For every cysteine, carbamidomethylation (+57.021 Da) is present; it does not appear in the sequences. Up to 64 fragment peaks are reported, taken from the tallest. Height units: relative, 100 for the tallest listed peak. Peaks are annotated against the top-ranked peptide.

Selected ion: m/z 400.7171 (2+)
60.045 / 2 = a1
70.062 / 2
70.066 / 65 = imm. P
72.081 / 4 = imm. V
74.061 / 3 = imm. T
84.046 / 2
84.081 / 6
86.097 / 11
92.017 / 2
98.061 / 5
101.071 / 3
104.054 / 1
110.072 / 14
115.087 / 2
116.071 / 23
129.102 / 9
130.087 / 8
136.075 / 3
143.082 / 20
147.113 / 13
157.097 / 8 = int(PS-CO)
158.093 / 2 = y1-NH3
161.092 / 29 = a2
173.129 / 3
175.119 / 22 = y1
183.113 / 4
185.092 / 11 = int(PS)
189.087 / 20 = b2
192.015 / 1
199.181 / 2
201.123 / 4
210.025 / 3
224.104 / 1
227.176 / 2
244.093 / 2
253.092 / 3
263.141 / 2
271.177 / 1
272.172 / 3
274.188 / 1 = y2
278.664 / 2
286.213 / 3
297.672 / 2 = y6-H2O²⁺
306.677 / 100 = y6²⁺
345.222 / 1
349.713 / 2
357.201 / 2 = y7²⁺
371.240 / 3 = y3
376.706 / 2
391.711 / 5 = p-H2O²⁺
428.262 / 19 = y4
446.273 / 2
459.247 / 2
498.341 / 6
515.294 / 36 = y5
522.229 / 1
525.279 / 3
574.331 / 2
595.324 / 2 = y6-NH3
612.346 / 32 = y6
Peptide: STPSGPVR (confident)
Mods: none
Theoretical neutral mass: 799.4188 Da
Bonds covered: 7 of 7

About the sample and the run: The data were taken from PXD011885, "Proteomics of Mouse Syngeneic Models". The sample is from Mus musculus. Experimental condition: strain: EMT6; tumor type: breast cancer; extract: membrane-enriched fraction. Protease used: trypsin. Spectra from Q Exactive, fragmentation method HCD.